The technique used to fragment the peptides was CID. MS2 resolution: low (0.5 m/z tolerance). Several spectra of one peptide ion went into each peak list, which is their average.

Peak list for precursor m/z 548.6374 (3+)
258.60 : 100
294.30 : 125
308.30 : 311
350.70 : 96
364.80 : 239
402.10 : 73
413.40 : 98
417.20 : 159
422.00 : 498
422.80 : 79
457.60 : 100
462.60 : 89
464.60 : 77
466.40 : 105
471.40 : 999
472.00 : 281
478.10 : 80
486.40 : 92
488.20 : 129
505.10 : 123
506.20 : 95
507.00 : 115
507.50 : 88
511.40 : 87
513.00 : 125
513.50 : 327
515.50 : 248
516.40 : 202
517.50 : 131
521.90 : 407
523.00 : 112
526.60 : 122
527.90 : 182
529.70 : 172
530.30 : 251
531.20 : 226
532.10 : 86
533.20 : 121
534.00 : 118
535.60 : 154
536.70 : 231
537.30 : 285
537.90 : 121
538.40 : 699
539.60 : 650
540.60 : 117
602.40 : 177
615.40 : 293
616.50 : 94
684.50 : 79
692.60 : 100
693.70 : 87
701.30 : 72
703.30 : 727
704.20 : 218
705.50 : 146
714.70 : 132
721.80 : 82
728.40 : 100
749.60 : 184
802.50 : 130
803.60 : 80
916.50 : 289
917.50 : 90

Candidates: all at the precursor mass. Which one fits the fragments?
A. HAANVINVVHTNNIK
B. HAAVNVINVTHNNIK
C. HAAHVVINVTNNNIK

Candidate C. Totals of matched b and y ions: 6 for A, 6 for B and 19 for C.

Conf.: 99%
Marked peaks: 308.30 [b6^2], 364.80 [b7^2], 402.10 [y7^2], 417.20 [b4], 422.00 [b8^2], 471.40 [b9^2], 515.50 [y9^2], 521.90 [b10^2], 602.40 [y5], 615.40 [b6], 616.50 [b6 iso1], 703.30 [y6], 704.20 [y6 iso1], 728.40 [b7], 749.60 [b14^2], 802.50 [y7], 803.60 [y7 iso1], 916.50 [y8], 917.50 [y8 iso1]